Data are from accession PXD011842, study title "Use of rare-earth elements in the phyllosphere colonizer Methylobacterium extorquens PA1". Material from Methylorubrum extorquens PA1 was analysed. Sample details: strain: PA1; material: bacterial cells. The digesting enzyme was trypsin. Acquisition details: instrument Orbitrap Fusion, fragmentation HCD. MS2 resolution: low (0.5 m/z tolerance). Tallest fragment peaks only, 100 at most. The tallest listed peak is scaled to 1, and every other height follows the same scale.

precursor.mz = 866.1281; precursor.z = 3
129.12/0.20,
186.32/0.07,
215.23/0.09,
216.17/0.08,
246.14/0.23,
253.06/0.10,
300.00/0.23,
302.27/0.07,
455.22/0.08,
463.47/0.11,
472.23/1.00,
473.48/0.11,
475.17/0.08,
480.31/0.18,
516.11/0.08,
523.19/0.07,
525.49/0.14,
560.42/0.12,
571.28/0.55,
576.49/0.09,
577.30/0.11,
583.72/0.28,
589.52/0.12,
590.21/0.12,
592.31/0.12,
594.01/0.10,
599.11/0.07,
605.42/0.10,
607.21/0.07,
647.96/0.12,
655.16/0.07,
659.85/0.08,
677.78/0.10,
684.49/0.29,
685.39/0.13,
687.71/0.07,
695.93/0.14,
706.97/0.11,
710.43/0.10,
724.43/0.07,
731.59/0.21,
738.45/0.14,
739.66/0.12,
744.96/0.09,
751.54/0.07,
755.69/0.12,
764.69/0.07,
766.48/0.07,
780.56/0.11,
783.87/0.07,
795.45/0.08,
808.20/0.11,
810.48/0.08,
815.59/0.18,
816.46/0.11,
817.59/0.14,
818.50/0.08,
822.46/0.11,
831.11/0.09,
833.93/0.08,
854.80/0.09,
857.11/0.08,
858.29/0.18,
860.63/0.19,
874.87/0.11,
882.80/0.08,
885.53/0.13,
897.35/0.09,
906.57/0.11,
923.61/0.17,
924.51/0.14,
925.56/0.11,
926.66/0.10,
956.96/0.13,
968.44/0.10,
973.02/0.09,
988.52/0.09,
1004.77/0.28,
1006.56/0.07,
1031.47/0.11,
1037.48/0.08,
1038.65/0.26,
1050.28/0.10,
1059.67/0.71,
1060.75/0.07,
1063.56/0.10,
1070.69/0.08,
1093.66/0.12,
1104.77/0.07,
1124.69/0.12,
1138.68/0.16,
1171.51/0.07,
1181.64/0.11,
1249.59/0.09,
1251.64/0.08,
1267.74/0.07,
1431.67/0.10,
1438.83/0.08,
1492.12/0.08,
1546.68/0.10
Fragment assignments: y4 (472.23), y5 (571.28), y6 (684.49), y2 (246.14), y16^2 (858.29), a7 (738.45), b18^2 (956.96), y6 iso1 (685.39), b10 (1093.66), y4-17 (455.22), b13 (1438.83), b15^2 (783.87), b7 (766.48)
Top candidate: KLPDKAIDVIDETGASQMLVPEAR (confidence 90%)
Modified residues: none
Formula: C112H190N30O38S
Monoisotopic mass: 2595.3578 Da
Error: +1.8 ppm
Matched intensity: 23%
Backbone bonds with an ion: 9 of 23
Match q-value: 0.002
Source protein: ATP-dependent Clp protease ATP-binding subunit ClpA (clpA, A0A1S1P5W2)
Observed mass: 2595.362 Da